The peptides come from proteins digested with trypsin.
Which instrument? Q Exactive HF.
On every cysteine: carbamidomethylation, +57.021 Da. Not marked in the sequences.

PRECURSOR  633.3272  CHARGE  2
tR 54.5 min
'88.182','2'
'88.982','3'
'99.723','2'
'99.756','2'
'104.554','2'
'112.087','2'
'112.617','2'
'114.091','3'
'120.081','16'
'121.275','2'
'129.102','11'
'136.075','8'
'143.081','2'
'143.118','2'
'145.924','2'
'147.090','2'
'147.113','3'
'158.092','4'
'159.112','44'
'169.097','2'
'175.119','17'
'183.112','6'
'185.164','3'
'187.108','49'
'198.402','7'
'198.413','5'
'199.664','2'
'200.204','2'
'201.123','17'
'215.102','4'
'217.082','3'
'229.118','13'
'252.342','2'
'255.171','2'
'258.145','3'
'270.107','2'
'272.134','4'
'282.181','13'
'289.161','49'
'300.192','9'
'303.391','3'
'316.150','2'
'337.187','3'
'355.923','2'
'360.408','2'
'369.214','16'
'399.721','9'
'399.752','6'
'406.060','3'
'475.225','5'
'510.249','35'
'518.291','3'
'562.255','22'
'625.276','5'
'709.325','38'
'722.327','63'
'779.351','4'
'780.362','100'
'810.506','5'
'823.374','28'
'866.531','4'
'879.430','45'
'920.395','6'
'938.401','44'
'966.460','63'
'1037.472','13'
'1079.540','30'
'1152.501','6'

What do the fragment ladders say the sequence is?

The precursor sits at m/z 633.3272 with charge 2+, so the neutral mass is 1264.640 Da.

y series, read from the C-terminus, beginning at water plus a proton (19.018):
y1 175.119: +156.101 = R
y2 289.161: +114.042 = N
y(n) 475.225: +186.064 = a gap (could be W, or A + D, or E + G, in either order)
y(n) 562.255: +87.030 = S
y(n) 709.325: +147.070 = F
y(n) 780.362: +71.037 = A
y(n) 879.430: +99.068 = V
y(n) 966.460: +87.030 = S
y(n) 1079.540: +113.080 = L/I
What remains between the final y ion and the whole peptide (MH+)? 186.11 = a gap (could be S + V, in either order)

b series from the N-terminal end, starting value H+ (1.007):
b2 187.108: +186.101 = a gap (could be S + V, in either order)
b3 300.192: +113.084 = L/I

Partial sequence: <186.101>LSVAFS<186.064>NR. Each L may be isoleucine.

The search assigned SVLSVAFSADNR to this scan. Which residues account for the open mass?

186.101 = SV (calculated 186.100)
186.064 = AD (calculated 186.064)
Total: 1264.641 Da calculated, 1264.640 Da from the precursor.

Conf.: 0.99
Identified fragments: 112.087 immonium R-NH3 | 120.081 immonium F | 158.092 y1-NH3 | 159.112 a2 | 169.097 b2-H2O | 175.119 y1 | 183.112 int. LS-H2O | 187.108 b2 | 201.123 int. LS | 258.145 int. SVA | 272.134 y2-NH3 | 282.181 b3-H2O | 289.161 y2 | 300.192 b3 | 369.214 b4-H2O | 475.225 y4 | 562.255 y5 | 709.325 y6 | 780.362 y7 | 879.430 y8 | 966.460 y9 | 1079.540 y10
Apparently also in the isolation window: LDVDTPDGFMR/2 at m/z 633.29, with 229.118 b2 | 510.249 y4 | 625.276 y5 | 722.327 y6 | 823.374 y7 | 938.401 y8 | 1037.472 y9 | 1152.501 y10